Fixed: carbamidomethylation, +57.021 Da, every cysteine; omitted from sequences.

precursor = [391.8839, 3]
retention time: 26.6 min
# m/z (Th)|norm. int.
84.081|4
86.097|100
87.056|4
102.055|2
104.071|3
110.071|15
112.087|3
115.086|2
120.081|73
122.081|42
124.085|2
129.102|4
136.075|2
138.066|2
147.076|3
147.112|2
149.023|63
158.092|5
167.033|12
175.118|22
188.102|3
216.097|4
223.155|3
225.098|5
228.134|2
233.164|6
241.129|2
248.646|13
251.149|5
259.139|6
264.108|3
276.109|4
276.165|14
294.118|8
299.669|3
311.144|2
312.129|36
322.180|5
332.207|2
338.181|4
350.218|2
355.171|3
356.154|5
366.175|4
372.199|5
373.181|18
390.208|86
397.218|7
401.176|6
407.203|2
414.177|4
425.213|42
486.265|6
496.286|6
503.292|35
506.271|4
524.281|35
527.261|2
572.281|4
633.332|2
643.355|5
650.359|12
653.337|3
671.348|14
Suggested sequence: SSHLVFINTR (99%)
Chemical formula: C52H84N16O15
Error: -0.3 ppm
Backbone bonds with an ion: 7 of 9
Protein match: Collectin-12 (COLEC12, Q5KU26)
Precursor neutral mass: 1172.630 Da
Stretches of unproven order: S1-H3
Explained peaks: 175.12: y1; 276.17: y2; 390.21: y3; 503.29: y4; 650.36: y5; 312.13: b3; 425.21: b4; 524.28: b5; 671.35: b6; 158.09: y1-NH3; 259.14: y2-NH3; 372.20: y3-H2O; 373.18: y3-NH3; 486.27: y4-NH3; 633.33: y5-NH3; 294.12: b3-H2O; 407.20: b4-H2O; 506.27: b5-H2O; 653.34: b6-H2O; 147.08: a2; 397.22: a4; 496.29: a5; 643.36: a6; 188.10: internal NT-CO; 216.10: internal NT; 223.16: internal HL-CO; 225.10: internal SH; 228.13: internal IN; 251.15: internal HL; 338.18: internal SHL; 350.22: internal HLV; 86.10: Imm-L/I; 87.06: Imm-N; 110.07: Imm-H; 112.09: Imm-R-NH3; 120.08: Imm-F

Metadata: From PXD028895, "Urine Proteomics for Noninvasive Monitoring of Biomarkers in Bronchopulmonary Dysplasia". The material is from Homo sapiens. The sample: material: urine; time: within 72 hours of birth; extract: MStern Blotting tryptic digest. The protease here was trypsin. These are HCD spectra acquired on Q Exactive.